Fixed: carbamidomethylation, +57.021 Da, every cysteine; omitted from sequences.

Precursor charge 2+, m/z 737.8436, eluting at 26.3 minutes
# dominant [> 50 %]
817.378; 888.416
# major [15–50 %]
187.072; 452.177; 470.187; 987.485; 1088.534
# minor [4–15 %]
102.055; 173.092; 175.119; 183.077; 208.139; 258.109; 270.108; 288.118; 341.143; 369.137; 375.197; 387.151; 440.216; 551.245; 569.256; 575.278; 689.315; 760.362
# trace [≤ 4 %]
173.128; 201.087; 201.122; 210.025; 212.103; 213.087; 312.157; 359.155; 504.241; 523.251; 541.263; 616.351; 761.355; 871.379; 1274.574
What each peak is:
mz,ion
888.416,y9+
817.378,y8+
1088.534,y11+
987.485,y10+
187.072,int(GE)
470.187,b5-H2O+
288.118,int(GET)
760.362,y7+
689.315,y6+
375.197,y3+
569.256,b6-H2O+
270.108,int(GET-H2O)
175.119,y1+
258.109,b3+
183.077,b2-H2O+
102.055,a1+
575.278,y5+
387.151,b4+
173.092,a2+
369.137,b4-H2O+
201.087,b2+
201.122,int(TV)
359.155,a4+
504.241,y4+
173.128,int(TV-CO)
Candidate peptides:
- EAGETVAGANAEAER | 99%
Mods: none
Matched intensity: 84%
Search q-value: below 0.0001
Organism: Amycolatopsis mediterranei
Observed mass: 1473.673 Da

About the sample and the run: Species of origin: Amycolatopsis mediterranei S699. Experimental condition: material: cells. Digested with trypsin. Acquisition was done on Q Exactive.